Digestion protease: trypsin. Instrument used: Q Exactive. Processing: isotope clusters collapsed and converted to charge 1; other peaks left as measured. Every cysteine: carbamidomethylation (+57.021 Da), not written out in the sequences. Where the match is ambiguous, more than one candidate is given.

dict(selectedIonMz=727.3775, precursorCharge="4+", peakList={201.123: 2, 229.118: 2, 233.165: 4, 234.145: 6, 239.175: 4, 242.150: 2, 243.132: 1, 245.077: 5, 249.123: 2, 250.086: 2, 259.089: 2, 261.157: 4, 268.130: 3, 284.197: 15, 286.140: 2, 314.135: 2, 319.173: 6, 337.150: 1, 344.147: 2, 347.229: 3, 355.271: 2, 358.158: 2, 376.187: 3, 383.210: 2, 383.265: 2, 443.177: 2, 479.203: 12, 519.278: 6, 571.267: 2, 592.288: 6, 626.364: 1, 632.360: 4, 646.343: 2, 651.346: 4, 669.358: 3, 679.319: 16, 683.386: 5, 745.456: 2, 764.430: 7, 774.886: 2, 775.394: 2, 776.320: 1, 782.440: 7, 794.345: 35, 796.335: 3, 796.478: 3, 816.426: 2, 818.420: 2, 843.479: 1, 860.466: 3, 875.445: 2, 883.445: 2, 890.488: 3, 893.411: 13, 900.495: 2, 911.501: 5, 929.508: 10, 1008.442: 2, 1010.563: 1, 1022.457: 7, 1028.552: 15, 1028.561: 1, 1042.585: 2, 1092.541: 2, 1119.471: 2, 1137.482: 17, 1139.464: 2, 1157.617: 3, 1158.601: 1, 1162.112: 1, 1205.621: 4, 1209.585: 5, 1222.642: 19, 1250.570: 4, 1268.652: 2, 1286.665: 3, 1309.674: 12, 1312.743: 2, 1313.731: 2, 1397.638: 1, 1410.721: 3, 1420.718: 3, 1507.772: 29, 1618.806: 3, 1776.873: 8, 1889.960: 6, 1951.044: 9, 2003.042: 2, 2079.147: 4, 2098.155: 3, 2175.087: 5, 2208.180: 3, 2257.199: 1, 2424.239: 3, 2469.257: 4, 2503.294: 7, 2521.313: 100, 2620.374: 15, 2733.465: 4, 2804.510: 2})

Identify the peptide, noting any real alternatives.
{"GLAEFKPVWIEEPTSPDDVLGHAAISK": 0.98}

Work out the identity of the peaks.
y2 234.145
y3 347.229
y6 626.364
y7 683.386
y8 796.478
y10 1010.563
y12 1222.642
y13 1309.674
y14 1410.721
y15 1507.772
y17++ 883.445
y23++ 1268.652
b3 242.150
b9 1028.561
b22++ 1209.585
y4-NH3++ 201.123
y12-NH3 1205.621
y13-H2O++ 646.343
y16-H2O 1618.806